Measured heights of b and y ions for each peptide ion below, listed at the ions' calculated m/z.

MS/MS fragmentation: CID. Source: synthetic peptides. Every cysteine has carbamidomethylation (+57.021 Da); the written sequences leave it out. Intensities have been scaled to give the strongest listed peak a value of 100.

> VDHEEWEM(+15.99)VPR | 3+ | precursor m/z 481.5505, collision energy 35
> 175.119 [4%] "y1"
> 259.641 [16%] "y4(2+)"
> 272.172 [49%] "y2"
> 324.163 [12%] "y5(2+)"
> 352.162 [3%] "b3"
> 371.240 [46%] "y3"
> 398.667 [45%] "b6(2+)"
> 417.202 [13%] "y6(2+)"
> 463.188 [53%] "b7(2+)"
> 518.276 [100%] "y4"
> 536.706 [33%] "b8(2+)"
> 586.240 [23%] "b9(2+)"
> 610.247 [22%] "b5"
> 614.774 [3%] "y9(2+)"
> 634.766 [2%] "b10(2+)"
> 647.318 [20%] "y5"
> 672.288 [5%] "y10(2+)"
> 796.326 [26%] "b6"
> 925.369 [9%] "b7"
> 1072.404 [3%] "b8"

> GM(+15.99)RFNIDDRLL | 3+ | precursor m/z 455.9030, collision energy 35
> 311.642 [8%] "b5(2+)"
> 316.174 [6%] "y5(2+)"
> 361.165 [2%] "b3"
> 368.184 [45%] "b6(2+)"
> 372.716 [14%] "y6(2+)"
> 401.287 [4%] "y3"
> 425.697 [20%] "b7(2+)"
> 483.211 [1%] "b8(2+)"
> 503.272 [3%] "y8(2+)"
> 508.234 [4%] "b4"
> 516.314 [34%] "y4"
> 561.261 [2%] "b9(2+)"
> 581.322 [14%] "y9(2+)"
> 617.803 [11%] "b10(2+)"
> 622.277 [17%] "b5"
> 631.341 [100%] "y5"
> 735.361 [3%] "b6"
> 744.425 [11%] "y6"

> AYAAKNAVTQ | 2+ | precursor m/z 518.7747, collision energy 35
> 235.108 [24%] "b2"
> 248.124 [66%] "y2"
> 306.145 [15%] "b3"
> 347.193 [8%] "y3"
> 377.182 [8%] "b4"
> 395.216 [5%] "b8(2+)"
> 401.725 [10%] "y8(2+)"
> 418.230 [4%] "y4"
> 445.740 [20%] "b9(2+)"
> 483.256 [5%] "y9(2+)"
> 505.277 [5%] "b5"
> 532.273 [5%] "y5"
> 619.320 [1%] "b6"
> 660.367 [16%] "y6"
> 690.357 [15%] "b7"
> 731.405 [13%] "y7"
> 789.425 [100%] "b8"
> 802.442 [49%] "y8"
> 890.473 [42%] "b9"

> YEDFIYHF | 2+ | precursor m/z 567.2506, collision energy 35
> 166.086 [2%] "y1"
> 293.113 [38%] "b2"
> 303.145 [7%] "y2"
> 408.140 [17%] "b3"
> 466.208 [30%] "y3"
> 484.711 [18%] "b7(2+)"
> 485.719 [6%] "y7(2+)"
> 555.209 [13%] "b4"
> 579.293 [15%] "y4"
> 668.293 [12%] "b5"
> 726.361 [19%] "y5"
> 831.356 [3%] "b6"
> 841.388 [100%] "y6"
> 968.415 [7%] "b7"
> 970.430 [6%] "y7"

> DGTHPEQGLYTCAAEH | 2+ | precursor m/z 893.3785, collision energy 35
> 285.119 [2%] "y2"
> 356.156 [2%] "y3"
> 411.162 [11%] "b4"
> 411.672 [2%] "b8(2+)"
> 427.194 [2%] "y4"
> 468.215 [1%] "b9(2+)"
> 549.746 [2%] "b10(2+)"
> 575.253 [1%] "y10(2+)"
> 587.224 [3%] "y5"
> 600.270 [1%] "b11(2+)"
> 637.258 [5%] "b6"
> 639.775 [2%] "y11(2+)"
> 680.285 [1%] "b12(2+)"
> 688.272 [20%] "y6"
> 715.804 [3%] "b13(2+)"
> 751.322 [3%] "b14(2+)"
> 756.830 [9%] "y13(2+)"
> 765.316 [9%] "b7"
> 807.354 [8%] "y14(2+)"
> 815.844 [8%] "b15(2+)"
> 822.338 [4%] "b8"
> 835.865 [100%] "y15(2+)"
> 851.335 [16%] "y7"
> 935.422 [10%] "b9"
> 964.419 [3%] "y8"
> 1021.441 [12%] "y9"
> 1098.485 [10%] "b10"
> 1149.499 [4%] "y10"
> 1199.533 [4%] "b11"
> 1278.542 [3%] "y11"
> 1359.563 [5%] "b12"
> 1375.595 [66%] "y12"
> 1430.600 [6%] "b13"
> 1501.638 [10%] "b14"
> 1613.701 [2%] "y14"
> 1630.680 [25%] "b15"

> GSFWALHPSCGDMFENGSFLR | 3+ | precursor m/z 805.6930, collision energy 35
> 288.203 [3%] "y2"
> 347.188 [3%] "y6(2+)"
> 411.709 [3%] "y7(2+)"
> 435.271 [11%] "y3"
> 478.208 [5%] "b4"
> 485.243 [15%] "y8(2+)"
> 492.240 [3%] "b9(2+)"
> 522.303 [16%] "y4"
> 549.246 [8%] "b5"
> 550.763 [8%] "y9(2+)"
> 572.256 [3%] "b10(2+)"
> 579.325 [33%] "y5"
> 608.277 [4%] "y10(2+)"
> 636.788 [4%] "y11(2+)"
> 658.280 [27%] "b12(2+)"
> 662.330 [13%] "b6"
> 693.368 [65%] "y6"
> 716.803 [11%] "y12(2+)"
> 723.800 [49%] "b13(2+)"
> 760.319 [13%] "y13(2+)"
> 797.334 [56%] "b14(2+)"
> 799.389 [19%] "b7"
> 822.410 [56%] "y7"
> 861.856 [49%] "b15(2+)"
> 877.375 [41%] "y15(2+)"
> 896.441 [4%] "b8"
> 918.877 [32%] "b16(2+)"
> 933.917 [24%] "y16(2+)"
> 947.388 [12%] "b17(2+)"
> 969.479 [100%] "y8"
> 983.473 [5%] "b9"
> 990.904 [13%] "b18(2+)"
> 1062.475 [45%] "y18(2+)"
> 1064.438 [19%] "b19(2+)"
> 1100.519 [13%] "y9"
> 1120.980 [7%] "b20(2+)"
> 1136.009 [7%] "y19(2+)"
> 1143.504 [16%] "b10"
> 1200.526 [3%] "b11"
> 1215.546 [3%] "y10"
> 1272.568 [5%] "y11"
> 1315.552 [5%] "b12"
> 1446.593 [15%] "b13"
> 1593.661 [1%] "b14"

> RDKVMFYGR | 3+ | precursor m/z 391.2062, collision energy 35
> 136.571 [3%] "b2(2+)"
> 175.119 [12%] "y1"
> 198.106 [2%] "y3(2+)"
> 200.619 [2%] "b3(2+)"
> 232.140 [17%] "y2"
> 250.153 [14%] "b4(2+)"
> 271.640 [5%] "y4(2+)"
> 272.135 [11%] "b2"
> 315.673 [11%] "b5(2+)"
> 337.160 [10%] "y5(2+)"
> 395.204 [22%] "y3"
> 400.230 [59%] "b3"
> 450.742 [3%] "y7(2+)"
> 470.739 [1%] "b7(2+)"
> 499.299 [23%] "b4"
> 508.255 [6%] "y8(2+)"
> 542.272 [100%] "y4"
> 630.339 [5%] "b5"
> 673.313 [26%] "y5"
> 772.381 [2%] "y6"

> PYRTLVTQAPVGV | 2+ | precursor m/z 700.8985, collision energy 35
> 274.176 [1%] "y3"
> 371.229 [48%] "y4"
> 417.224 [5%] "b3"
> 442.266 [21%] "y5"
> 480.269 [2%] "b8(2+)"
> 515.788 [11%] "b9(2+)"
> 518.272 [2%] "b4"
> 564.314 [21%] "b10(2+)"
> 570.325 [4%] "y6"
> 613.848 [39%] "b11(2+)"
> 631.356 [9%] "b5"
> 642.359 [18%] "b12(2+)"
> 652.372 [1%] "y12(2+)"
> 671.372 [20%] "y7"
> 730.425 [53%] "b6"
> 770.441 [5%] "y8"
> 831.472 [12%] "b7"
> 959.531 [33%] "b8"
> 984.572 [3%] "y10"
> 1030.568 [100%] "b9"
> 1140.674 [2%] "y11"
> 1226.689 [1%] "b11"